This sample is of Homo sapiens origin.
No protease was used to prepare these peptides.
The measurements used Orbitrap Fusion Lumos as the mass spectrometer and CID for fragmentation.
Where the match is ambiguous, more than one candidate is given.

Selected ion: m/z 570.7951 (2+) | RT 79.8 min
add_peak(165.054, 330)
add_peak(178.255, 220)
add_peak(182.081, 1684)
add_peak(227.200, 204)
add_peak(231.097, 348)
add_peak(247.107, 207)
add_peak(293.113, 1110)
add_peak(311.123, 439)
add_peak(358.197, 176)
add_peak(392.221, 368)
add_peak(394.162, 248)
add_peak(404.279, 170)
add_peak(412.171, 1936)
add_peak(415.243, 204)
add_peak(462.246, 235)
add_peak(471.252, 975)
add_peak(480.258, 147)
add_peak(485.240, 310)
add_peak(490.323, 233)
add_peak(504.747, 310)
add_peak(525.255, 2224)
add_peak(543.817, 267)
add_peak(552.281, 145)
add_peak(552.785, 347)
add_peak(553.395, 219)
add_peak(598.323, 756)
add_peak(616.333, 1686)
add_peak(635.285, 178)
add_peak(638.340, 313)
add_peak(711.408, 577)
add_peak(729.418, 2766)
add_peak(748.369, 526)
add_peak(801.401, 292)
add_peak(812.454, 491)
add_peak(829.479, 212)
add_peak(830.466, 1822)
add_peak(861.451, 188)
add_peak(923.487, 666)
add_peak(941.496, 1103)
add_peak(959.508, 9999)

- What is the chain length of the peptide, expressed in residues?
  The peptide is 9 residues long.

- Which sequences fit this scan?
  EPIYIITEY
Match confidence: very high

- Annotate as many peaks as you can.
  b(8) = 959.508; b(6) = 729.418; y(4) = 525.255; y(3) = 412.171; b(7) = 830.466; b(5) = 616.333; y(1) = 182.081; y(2)-H2O = 293.113; b(8)-H2O = 941.496; b(5)-H2O = 598.323; b(6)-H2O = 711.408; b(7)-H2O = 812.454; y(2) = 311.123; TE internal = 231.097; y(5) = 638.340; b(4)-H2O = 485.240; y(6) = 801.401; y(3)-H2O = 394.162

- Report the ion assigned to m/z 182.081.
  The annotation at m/z 182.081 is y(1), which stands for the last residue (Y), charge 1+.

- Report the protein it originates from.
  Tyrosine-protein kinase Lck (LCK, P06239), residues 310 to 318; the same sequence is also encoded elsewhere (other genes: 1).

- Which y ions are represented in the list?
  y1, y2, y3, y4, y5 and y6.

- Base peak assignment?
  That's b(8) at m/z 959.508, in other words the first 8 residues (EPIYIITE), charge 1+.